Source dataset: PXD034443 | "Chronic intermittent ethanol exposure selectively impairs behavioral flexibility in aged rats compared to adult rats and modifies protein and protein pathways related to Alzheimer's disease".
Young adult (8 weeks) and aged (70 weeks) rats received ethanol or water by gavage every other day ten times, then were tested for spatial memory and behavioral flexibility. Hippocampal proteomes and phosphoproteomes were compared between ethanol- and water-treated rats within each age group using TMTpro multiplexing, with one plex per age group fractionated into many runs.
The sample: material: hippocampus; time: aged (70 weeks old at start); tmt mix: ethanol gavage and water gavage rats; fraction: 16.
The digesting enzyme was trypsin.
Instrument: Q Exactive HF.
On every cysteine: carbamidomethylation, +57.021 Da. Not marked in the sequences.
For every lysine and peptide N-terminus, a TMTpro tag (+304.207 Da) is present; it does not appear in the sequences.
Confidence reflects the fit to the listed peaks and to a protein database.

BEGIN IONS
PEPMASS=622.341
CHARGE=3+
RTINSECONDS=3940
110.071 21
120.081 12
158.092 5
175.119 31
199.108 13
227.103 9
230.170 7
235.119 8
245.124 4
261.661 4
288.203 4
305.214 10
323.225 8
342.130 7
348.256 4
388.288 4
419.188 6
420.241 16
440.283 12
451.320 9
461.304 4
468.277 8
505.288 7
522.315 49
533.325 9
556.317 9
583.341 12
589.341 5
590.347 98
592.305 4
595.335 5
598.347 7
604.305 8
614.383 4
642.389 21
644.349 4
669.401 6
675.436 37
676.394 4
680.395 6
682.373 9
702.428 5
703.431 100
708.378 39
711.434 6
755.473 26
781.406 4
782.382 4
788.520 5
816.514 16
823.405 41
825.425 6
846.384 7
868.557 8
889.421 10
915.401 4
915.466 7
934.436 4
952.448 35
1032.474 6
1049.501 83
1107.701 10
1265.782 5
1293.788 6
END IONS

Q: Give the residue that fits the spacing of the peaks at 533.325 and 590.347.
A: Gap 57.022: glycine (G), residue mass 57.021.

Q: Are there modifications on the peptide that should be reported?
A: Nope.

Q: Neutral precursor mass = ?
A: 1864.001 Da, found by subtracting 1.00728 from the m/z and multiplying the difference by 3.

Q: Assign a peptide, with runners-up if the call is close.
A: DLGLLPEDGEPHLR
Certainty: 99%

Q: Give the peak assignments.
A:
- b4, 703.431
- b3, 590.347
- y9, 1049.501
- y4, 522.315
- y7, 823.405
- y6, 708.378
- a4, 675.436
- y8, 952.448
- y1, 175.119
- imm(H), 110.071
- b1, 420.241
- b5, 816.514
- int. PE-CO, 199.108
- intact tag, 305.214
- b2, 533.325
- int. PE, 227.103
- int. PH, 235.119
- int. PED, 342.130
- y4-NH3, 505.288
- y9-NH3, 1032.474
- y1-NH3, 158.092
- a5, 788.520
- y8-H2O, 934.436
- y4^2, 261.661
- y2, 288.203

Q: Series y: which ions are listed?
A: y1, y2, y4, y6, y7, y8 and y9.